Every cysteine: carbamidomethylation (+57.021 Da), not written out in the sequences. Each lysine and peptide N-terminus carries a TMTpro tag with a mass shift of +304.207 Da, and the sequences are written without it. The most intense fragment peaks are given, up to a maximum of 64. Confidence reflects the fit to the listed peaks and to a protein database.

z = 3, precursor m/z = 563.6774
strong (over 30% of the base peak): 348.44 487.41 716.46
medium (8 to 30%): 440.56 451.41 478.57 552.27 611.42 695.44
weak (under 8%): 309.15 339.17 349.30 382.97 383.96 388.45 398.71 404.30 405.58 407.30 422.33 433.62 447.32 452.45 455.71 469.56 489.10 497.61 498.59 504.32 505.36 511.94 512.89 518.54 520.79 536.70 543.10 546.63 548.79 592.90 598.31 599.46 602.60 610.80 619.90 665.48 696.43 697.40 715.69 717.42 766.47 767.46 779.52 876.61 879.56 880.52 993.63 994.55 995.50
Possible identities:
1. LSPNPPNLTK (confidence 99%)
PTMs: only the fixed ones
Bonds covered: 6 of 9
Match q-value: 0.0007
Peak assignments: 487.41 = y6++; 716.46 = b4; 552.27 = y2; 451.41 = y1; 478.57 = y6-H2O++; 619.90 = b9++; 717.42 = b4 isotope; 505.36 = b2; 876.61 = y5; 512.89 = b7++; 665.48 = y3; 592.90 = y8++; 407.30 = b5++; 452.45 = y1 isotope

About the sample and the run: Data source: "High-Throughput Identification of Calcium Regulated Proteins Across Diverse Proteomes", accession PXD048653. organism=Homo sapiens. Digestion: trypsin. Fragmentation by CID; spectra measured on Orbitrap Eclipse. Fragments were measured at unit resolution, so match them within 0.5 m/z.